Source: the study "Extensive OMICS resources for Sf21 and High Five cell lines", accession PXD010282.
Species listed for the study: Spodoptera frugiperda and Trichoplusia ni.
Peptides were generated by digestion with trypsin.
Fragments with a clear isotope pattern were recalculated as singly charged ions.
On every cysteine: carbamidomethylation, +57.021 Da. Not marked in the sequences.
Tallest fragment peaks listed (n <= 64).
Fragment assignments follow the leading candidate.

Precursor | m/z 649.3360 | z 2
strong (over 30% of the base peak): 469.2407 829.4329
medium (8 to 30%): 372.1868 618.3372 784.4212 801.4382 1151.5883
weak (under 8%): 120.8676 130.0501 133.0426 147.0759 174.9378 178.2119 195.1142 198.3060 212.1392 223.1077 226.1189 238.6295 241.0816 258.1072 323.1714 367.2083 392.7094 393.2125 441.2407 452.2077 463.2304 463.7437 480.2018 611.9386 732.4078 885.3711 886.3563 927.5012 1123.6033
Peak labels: y1 +Q 147.0759 | y3 +PQ 372.1868 | y4 +P 469.2407 | b3 +[Gln->pyro-Glu]-QVR 367.2083 | b6 +PPG 618.3372 | b8 +PN 829.4329 | b9^2 +P 463.7437 | b11 +PQ 1151.5883 | y1-NH3 130.0501 | y2-NH3 258.1072 | y4-NH3 452.2077 | a8 801.4382 | a11 1123.6033 | int PP 195.1142 | int PQ 226.1189 | int PPQ 323.1714 | int PPGPN 463.2304
Suggested sequence: [Gln->pyro-Glu]-QVRPPGPNPPQQ
Match confidence: 0.90
Not ruled out: none found
Modified residues: cyclisation to pyroglutamate on the N-terminus; Cleavages seen: 5 of 11; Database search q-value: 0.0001; Species: Trichoplusia ni; Order not shown by the fragments: Q1-R3, P4-G6, P7-N8, P10-Q11